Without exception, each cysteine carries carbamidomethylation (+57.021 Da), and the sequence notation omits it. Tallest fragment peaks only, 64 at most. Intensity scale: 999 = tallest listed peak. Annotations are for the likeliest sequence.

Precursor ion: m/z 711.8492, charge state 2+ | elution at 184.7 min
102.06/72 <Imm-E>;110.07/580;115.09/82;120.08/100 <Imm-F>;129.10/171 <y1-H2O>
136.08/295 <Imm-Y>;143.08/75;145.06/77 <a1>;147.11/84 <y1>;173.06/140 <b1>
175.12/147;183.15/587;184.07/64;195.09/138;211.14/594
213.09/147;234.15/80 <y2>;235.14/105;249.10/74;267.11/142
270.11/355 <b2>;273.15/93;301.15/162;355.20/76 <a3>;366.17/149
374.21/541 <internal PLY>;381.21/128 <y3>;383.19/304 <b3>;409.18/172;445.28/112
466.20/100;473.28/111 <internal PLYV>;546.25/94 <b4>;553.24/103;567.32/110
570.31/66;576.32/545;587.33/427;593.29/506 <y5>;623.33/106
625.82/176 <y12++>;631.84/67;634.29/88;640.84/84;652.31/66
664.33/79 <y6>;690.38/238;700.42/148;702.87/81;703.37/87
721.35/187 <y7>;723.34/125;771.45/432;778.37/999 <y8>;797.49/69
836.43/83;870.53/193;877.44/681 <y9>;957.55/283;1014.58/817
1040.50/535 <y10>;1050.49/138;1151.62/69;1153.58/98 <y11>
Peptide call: [Carbamyl]-EPLYVGGAPDFSK
Posterior probability: 0.99
Mods: carbamylation on the N-terminus
Formula: C65H95N15O21
Precursor mass error: +0.8 ppm
Share of listed intensity explained: 43%
Bond coverage: 11 of 12
Taxon: Homo sapiens
Residues whose order the peaks leave open: P9-D10

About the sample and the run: The biological material was derived from Homo sapiens. Conditions of this sample: material: cell line; strain: KURAMOCHI. Proteolytic enzyme: trypsin. Fragmentation mode: HCD.